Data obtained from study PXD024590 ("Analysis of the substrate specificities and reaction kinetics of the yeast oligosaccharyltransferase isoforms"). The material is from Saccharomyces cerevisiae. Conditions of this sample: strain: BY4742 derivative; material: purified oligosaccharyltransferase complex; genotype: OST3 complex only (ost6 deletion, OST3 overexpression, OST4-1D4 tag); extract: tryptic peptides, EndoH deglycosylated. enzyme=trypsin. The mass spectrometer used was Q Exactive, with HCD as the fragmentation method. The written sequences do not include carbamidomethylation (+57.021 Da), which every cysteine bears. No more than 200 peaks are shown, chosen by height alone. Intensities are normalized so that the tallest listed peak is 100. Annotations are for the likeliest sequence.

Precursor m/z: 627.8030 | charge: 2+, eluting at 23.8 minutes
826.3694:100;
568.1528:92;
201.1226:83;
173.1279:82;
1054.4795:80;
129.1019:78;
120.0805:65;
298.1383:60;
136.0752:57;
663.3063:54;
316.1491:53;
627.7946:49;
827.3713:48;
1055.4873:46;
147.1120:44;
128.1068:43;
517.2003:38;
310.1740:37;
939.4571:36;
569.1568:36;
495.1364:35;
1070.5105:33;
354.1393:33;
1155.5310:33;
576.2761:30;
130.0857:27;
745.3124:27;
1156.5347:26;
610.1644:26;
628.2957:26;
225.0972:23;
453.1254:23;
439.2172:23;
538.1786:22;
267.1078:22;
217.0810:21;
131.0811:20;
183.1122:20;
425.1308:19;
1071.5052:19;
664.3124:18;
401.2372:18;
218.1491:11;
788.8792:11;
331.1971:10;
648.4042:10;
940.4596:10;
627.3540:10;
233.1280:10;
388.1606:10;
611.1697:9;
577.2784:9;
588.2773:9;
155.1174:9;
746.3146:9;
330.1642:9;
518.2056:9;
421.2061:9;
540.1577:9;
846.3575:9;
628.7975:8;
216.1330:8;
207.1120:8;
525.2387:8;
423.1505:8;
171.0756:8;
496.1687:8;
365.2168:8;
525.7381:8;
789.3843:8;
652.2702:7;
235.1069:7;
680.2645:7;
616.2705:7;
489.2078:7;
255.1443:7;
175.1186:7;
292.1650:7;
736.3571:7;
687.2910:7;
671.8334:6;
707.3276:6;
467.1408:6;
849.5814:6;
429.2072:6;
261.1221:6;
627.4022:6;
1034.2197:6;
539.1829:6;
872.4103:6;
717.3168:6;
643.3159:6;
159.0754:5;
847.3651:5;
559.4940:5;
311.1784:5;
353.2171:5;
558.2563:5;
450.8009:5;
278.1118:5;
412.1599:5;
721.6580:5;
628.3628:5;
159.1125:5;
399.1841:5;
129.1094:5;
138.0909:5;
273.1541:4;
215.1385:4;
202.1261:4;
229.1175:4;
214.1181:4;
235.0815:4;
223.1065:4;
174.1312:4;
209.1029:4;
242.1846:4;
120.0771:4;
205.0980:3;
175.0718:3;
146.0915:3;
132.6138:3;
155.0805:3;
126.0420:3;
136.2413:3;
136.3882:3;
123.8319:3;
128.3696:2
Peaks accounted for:
ion	m/z
y1 +K	147.1120
y2 +Y	310.1740
y3 +E	439.2172
y4 +H	576.2761
y5 +S	663.3063
y6 +Y	826.3694
y7 +I	939.4571
y8 +D	1054.4795
y9 +T	1155.5310
b2 +VT	201.1226
b3 +D	316.1491
y1-H2O	129.1019
y1-NH3	130.0857
y2-H2O	292.1650
y3-H2O	421.2061
b2-H2O	183.1122
b3-H2O	298.1383
a2	173.1279
internal TD	217.0810
internal SH	225.0972
internal DI	229.1175
internal HE	267.1078
internal TDI	330.1642
internal SHE	354.1393
internal YSH	388.1606
internal YSHE	517.2003
immonium Y	136.0752
a2 iso1	174.1312
b2 iso1	202.1261
y2 iso1	311.1784
internal YSHE iso1	518.2056
y4 iso1	577.2784
y5 iso1	664.3124
y6 iso1	827.3713
y7 iso1	940.4596
y8 iso1	1055.4873
y9 iso1	1156.5347
Suggested sequence: VTDIYSHEYK
Conf.: near certain, 99%
Molecular formula: C57H83N13O19
Share of listed intensity explained: 55%
Backbone bonds with an ion: 9 of 9
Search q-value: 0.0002
Protein: Nucleoporin POM152 (POM152, P39685)
Position in protein: 1299-1308
Species: Saccharomyces cerevisiae